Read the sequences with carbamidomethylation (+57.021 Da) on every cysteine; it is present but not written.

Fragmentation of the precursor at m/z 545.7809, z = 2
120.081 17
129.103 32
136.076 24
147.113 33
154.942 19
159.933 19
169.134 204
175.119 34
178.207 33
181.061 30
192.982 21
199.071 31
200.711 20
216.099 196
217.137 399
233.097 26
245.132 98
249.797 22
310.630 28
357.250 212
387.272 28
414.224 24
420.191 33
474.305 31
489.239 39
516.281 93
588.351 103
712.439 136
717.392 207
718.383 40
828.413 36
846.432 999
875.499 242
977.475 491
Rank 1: IMEENSIVR (0.99)
Chemical formula: C45H79N13O16S
Error: -1.5 ppm
Intensity explained: 61%
Backbone bonds with an ion: 7 of 8
Organism: Trichoplusia ni
Observed mass: 1089.547 Da
Peak assignments: 175.119: y1, 217.137: a2, 245.132: b2, 387.272: y3, 474.305: y4, 489.239: y8²⁺, 588.351: y5, 717.392: y6, 846.432: y7, 977.475: y8

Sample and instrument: Organisms in this study: Spodoptera frugiperda and Trichoplusia ni. Experimental condition: strain: High Five; material: cells; extract: tryptic peptides, high pH reversed-phase prefractionated; method: MaxQuant Andromeda peak list, HCD FTMS. Proteins were digested with trypsin. Charge deconvolution was applied to those fragments whose charge was readable.